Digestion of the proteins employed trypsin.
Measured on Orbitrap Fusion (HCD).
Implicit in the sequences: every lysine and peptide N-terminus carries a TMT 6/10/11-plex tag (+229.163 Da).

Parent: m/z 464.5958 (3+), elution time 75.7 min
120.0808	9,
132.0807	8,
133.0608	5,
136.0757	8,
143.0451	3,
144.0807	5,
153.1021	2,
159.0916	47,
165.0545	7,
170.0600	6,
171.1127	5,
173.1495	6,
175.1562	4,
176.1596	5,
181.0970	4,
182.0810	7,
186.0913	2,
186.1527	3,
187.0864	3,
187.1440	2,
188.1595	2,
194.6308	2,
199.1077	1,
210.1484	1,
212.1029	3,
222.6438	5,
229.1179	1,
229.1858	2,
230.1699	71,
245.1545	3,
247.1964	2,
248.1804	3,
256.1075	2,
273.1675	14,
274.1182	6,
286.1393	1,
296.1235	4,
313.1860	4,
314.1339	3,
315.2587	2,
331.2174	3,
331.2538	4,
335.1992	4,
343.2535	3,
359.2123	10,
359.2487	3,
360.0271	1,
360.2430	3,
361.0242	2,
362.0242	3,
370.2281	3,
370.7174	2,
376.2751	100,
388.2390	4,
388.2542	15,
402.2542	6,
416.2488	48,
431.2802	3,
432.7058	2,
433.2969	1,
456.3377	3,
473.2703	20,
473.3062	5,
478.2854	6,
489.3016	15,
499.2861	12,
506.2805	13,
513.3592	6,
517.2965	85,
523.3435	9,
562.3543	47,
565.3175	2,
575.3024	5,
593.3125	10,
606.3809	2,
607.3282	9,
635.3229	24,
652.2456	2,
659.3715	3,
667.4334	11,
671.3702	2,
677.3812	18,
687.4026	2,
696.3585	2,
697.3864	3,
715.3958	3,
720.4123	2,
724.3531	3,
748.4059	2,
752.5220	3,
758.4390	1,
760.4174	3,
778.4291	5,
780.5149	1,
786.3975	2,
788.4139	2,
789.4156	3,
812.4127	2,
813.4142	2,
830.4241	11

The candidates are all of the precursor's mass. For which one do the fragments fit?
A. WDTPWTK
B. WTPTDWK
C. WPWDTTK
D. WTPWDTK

Answer: B
b and y ions matched to peaks: 2 for A, 8 for B, 2 for C and 4 for D.

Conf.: almost certain, 99%
Peak identities: 376.2751 (y1) | 562.3543 (y2) | 677.3812 (y3) | 778.4291 (y4) | 416.2488 (b1) | 517.2965 (b2) | 715.3958 (b4) | 830.4241 (b5) | 359.2487 (y1-NH3) | 273.1675 (y2-NH3++) | 659.3715 (y3-H2O) | 760.4174 (y4-H2O) | 499.2861 (b2-H2O) | 697.3864 (b4-H2O) | 812.4127 (b5-H2O) | 388.2542 (a1) | 489.3016 (a2) | 687.4026 (a4) | 171.1127 (internal-TP-CO) | 181.0970 (internal-TP-H2O) | 199.1077 (internal-TP) | 296.1235 (internal-PTD-H2O) | 314.1339 (internal-PTD) | 159.0916 (immonium W) | 230.1699 (cleaved tag)